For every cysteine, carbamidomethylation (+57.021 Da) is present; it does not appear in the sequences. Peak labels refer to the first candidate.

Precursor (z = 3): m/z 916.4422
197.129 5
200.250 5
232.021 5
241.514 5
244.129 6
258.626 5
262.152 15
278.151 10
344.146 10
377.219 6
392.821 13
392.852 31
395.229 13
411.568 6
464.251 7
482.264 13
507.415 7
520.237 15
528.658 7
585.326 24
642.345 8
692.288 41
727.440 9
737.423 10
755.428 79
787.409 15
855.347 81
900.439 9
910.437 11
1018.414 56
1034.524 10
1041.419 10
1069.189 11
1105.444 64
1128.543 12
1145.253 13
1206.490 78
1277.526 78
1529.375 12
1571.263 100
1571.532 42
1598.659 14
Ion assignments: y(2) at 262.15 | y(4) at 520.24 | y(6) at 692.29 | y(7) at 855.35 | y(8) at 1018.41 | y(9) at 1105.44 | y(10) at 1206.49 | y(11) at 1277.53 | y(14) at 1598.66 | b(6) at 642.35 | b(7) at 755.43 | b(7)-H2O at 737.42 | a(7) at 727.44 | precursor-H2O³⁺ at 910.44 | int(KD) at 244.13 | int(DVE) at 344.15 | int(PPTV) at 395.23 | int(PPTVS) at 482.26
Best match: GLKDVEIPPTVSSFATSYYGDEESR
Conf.: very likely, 90%
Other possibilities: none in contention
Mods: none
Molecular formula: C121H183N29O44
Theoretical neutral mass: 2746.2974 Da
Matched intensity: 62%
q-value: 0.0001
Observed mass: 2746.305 Da
Order not fixed by the main ion series: G1-E6, P8-V11, S12-F14, G20-D21, S24-R25

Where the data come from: Organism: Schistosoma mansoni. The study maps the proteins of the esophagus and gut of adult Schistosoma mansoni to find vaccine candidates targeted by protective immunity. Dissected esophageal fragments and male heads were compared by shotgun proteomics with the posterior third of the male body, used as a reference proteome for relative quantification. Conditions of this sample: material: esophageal fragment; time: adult, 45 days after mouse infection. Peptides were generated by digestion with trypsin.